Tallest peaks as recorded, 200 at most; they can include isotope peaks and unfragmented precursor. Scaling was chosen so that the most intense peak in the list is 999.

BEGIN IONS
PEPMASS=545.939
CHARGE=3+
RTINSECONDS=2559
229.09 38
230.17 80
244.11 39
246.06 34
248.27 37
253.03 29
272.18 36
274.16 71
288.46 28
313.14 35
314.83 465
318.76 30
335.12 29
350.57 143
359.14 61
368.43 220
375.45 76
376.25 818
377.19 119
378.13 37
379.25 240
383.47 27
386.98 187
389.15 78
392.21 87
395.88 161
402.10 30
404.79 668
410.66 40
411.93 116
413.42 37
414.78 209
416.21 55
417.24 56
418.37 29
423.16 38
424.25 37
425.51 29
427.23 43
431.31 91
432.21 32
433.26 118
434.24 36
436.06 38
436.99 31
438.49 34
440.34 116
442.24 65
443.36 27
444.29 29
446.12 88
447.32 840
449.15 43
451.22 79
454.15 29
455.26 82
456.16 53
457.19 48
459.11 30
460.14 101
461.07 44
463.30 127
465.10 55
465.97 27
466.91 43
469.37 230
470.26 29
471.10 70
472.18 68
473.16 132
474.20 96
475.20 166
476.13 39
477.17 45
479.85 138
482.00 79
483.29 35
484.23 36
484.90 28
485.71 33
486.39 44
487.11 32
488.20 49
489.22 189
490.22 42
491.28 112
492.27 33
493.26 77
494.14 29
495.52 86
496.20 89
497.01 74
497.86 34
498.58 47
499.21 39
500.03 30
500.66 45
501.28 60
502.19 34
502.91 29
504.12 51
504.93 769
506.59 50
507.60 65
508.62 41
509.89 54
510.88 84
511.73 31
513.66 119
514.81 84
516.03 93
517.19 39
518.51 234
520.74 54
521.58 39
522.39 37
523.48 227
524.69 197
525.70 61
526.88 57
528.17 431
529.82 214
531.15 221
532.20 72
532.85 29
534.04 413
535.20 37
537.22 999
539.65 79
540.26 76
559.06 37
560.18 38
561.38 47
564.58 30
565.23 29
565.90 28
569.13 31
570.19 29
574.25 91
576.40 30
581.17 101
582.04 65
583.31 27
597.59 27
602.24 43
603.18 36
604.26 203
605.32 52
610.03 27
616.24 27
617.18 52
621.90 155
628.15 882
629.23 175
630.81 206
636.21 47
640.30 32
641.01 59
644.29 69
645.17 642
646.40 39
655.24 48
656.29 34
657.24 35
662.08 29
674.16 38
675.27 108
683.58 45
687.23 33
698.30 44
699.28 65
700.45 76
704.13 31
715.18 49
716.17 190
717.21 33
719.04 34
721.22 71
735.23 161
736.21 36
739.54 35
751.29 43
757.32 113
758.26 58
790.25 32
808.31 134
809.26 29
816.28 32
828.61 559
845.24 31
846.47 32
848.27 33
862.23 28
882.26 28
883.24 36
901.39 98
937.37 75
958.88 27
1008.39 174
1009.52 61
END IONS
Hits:
1. (tmt)-FNLMSDAPGDSPR (confidence 0.99)
Modified residues: a TMT 6/10/11-plex tag on the N-terminus
Share of listed intensity explained: 21%
Cleavages seen: 7 of 12
Organism: Homo sapiens
Matched peaks: 314.83 [y6(2+)], 350.57 [y7(2+)], 359.14 [y3], 463.30 [a2], 469.37 [b6(2+)], 473.16 [b2-18], 491.28 [b2], 492.27 [b2 13C], 504.93 [b7(2+)], 531.15 [y5], 532.20 [y5 13C], 604.26 [b3], 605.32 [b3 13C], 628.15 [y6], 629.23 [y6 13C], 699.28 [y7], 735.23 [b4], 736.21 [b4 13C], 901.39 [y9], 937.37 [b6], 1008.39 [b7], 1009.52 [b7 13C]

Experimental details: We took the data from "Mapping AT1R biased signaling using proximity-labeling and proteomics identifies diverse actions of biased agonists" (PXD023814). This one is from Homo sapiens. Experimental condition: material: cells (streptavidin-enriched proximity-labeled proteins); genotype: doxycycline-inducible AT1R-APEX overexpression; extract: biotin-streptavidin enrichment; method: TMT multiplexed labeling, Orbitrap. Enzymatic digestion was performed using trypsin. How were the ions fragmented? By CID. Fragment m/z values are accurate only to about 0.5.